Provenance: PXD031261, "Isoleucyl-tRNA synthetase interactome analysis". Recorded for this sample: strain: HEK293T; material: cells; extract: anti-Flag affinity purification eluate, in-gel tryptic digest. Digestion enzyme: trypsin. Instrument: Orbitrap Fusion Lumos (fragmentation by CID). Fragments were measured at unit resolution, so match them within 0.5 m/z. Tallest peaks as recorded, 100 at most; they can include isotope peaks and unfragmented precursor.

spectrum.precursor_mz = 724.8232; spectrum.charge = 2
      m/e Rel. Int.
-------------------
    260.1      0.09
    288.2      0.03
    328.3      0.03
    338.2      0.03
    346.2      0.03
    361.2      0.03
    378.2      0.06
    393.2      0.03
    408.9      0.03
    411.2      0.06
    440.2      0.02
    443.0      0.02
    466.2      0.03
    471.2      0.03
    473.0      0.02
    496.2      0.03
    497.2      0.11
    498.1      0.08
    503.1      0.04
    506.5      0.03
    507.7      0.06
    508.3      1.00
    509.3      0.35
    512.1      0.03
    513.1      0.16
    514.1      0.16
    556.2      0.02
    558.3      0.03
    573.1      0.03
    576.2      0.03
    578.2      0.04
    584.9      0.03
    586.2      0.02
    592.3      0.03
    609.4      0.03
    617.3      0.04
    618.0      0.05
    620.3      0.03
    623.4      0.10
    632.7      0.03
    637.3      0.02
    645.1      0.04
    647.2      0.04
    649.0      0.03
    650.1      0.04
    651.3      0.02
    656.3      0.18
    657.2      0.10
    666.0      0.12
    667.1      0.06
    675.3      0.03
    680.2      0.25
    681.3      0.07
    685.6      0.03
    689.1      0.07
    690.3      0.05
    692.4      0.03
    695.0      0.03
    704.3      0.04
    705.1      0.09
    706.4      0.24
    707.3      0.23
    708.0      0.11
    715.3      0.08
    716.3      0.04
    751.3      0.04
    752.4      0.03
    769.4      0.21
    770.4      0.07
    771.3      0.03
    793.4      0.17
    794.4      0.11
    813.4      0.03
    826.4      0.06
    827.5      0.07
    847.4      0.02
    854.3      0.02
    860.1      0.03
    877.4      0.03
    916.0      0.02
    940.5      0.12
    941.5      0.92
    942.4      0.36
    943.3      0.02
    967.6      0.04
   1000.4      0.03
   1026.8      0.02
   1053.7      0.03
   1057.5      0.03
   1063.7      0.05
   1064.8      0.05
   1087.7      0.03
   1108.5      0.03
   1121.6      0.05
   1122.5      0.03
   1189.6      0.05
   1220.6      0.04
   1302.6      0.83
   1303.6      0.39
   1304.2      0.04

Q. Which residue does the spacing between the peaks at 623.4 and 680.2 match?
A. Measured gap 56.8 versus residue mass 57.0: a match to glycine (G).

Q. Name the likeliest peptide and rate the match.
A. HEELM(ox)LGDPC(triox)LK
ID confidence: highly likely
Also possible: n/a

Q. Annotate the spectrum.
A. 260.1: y(2) +LK, 411.2: y(3) +C(triox), 508.3: y(4) +P, 623.4: y(5) +D, 680.2: y(6) +G, 793.4: y(7) +L, 940.5: y(8) +M(ox), 656.3: b(5), 769.4: b(6) +L, 826.4: b(7) +G, 941.5: b(8) +D, 1189.6: b(10) +PC(triox), 1302.6: b(11) +L, 393.2: y(3)-H2O, 378.2: b(3)-H2O, 657.2: b(5) isotope, 681.3: y(6) isotope, 770.4: b(6) isotope, 794.4: y(7) isotope, 942.4: b(8) isotope, 1303.6: b(11) isotope

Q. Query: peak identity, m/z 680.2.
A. At m/z 680.2 the ion is y(6), which denotes the last 6 residues (GDPCLK), charge 1+.